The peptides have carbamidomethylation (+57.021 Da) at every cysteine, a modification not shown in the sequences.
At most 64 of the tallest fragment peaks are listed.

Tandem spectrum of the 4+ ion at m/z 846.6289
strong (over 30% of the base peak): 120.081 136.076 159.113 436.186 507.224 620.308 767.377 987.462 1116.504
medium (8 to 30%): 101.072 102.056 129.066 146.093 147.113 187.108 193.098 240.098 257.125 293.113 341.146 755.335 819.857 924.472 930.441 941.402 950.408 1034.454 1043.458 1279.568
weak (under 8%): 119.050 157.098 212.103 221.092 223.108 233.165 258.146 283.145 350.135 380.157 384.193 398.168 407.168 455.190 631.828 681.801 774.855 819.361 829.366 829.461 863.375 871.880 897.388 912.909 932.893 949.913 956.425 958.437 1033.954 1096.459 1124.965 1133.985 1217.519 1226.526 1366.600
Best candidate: [Acetyl]-FQRSVPGHDNKMQFESSSYEGYFLACEK, probability 0.90
Monoisotopic mass: 3382.5023 Da | Error: -4.7 ppm | Intensity explained: 70% | From protein: Interleukin-18 (IL18, Q14116) | Taxon: Homo sapiens
Labelled peaks: 147.11 = y1 | 436.19 = y3 | 507.22 = y4 | 620.31 = y5 | 767.38 = y6 | 384.19 = y6^2+ | 930.44 = y7 | 987.46 = y8 | 1116.50 = y9 | 1279.57 = y10 | 1366.60 = y11 | 258.15 = y2-H2O | 159.11 = int. SV-CO | 187.11 = int. SV | 193.10 = int. GY-CO | 221.09 = int. GY | 293.11 = int. YE | 350.14 = int. YEG | 407.17 = int. PGHD | 101.07 = imm. Q | 102.06 = imm. E | 120.08 = imm. F | 136.08 = imm. Y

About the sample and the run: Sample source (organism): Homo sapiens. Experimental condition: strain: U2OS; material: cells; method: Q Exactive HF; fraction: F3. Fragmentation technique: HCD.